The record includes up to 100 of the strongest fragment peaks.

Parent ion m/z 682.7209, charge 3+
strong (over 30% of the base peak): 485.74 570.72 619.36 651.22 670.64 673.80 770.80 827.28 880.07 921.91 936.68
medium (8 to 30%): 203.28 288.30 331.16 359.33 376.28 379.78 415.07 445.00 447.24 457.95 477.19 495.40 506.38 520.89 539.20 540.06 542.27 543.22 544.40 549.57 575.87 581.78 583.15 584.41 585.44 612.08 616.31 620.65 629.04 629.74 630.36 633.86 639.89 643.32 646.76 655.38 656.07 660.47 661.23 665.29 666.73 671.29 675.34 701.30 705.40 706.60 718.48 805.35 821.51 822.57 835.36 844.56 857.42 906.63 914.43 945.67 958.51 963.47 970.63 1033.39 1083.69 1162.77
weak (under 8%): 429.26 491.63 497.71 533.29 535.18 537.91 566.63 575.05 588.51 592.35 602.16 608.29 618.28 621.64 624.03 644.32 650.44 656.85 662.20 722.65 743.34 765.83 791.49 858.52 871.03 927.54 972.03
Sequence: [TMT6plex]-SSGEAPVLLGTSVLM[Oxidation]AIR
Confidence: very strong, 99%
PTMs: a TMT 6/10/11-plex tag on the N-terminus and oxidation on M15 | Molecular formula: C86[13C]4H157N22[15N]O28S | Intensity explained: 39% | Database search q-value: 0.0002 | Source protein: Xanthine dehydrogenase (PAPYR_7178, A0ABQ8UI25) | Position in protein: 1231-1248 | Measured neutral mass: 2045.141 Da | Order not shown by the fragments: S1-A5, P6-V7
Matched peaks:
- 936.68: b17++
- 880.07: b16++
- 570.72: b10++
- 485.74: b8++
- 619.36: y5
- 770.80: b14++
- 844.56: b15++
- 705.40: b13-H2O++
- 542.27: b9++
- 661.23: b5
- 376.28: a2
- 506.38: y4
- 963.47: y9
- 857.42: b7
- 805.35: y7
- 1083.69: b9
- 665.29: b12++
- 288.30: y2
- 718.48: y6
- 359.33: y3
- 643.32: b5-H2O
- 871.03: b16-H2O++
- 533.29: b9-H2O++
- 927.54: b17-H2O++
- 662.20: b5 M+1
- 858.52: b7 M+1

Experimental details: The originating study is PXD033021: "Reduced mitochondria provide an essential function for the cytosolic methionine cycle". Material from Paratrimastix pyriformis was analysed. Sample details: material: cells; tmt channels: differential centrifugation subcellular fractions (LOPIT). Digestion protease: trypsin. The instrument was Orbitrap Fusion, and the fragmentation method was CID. Fragment tolerance: 0.5 m/z.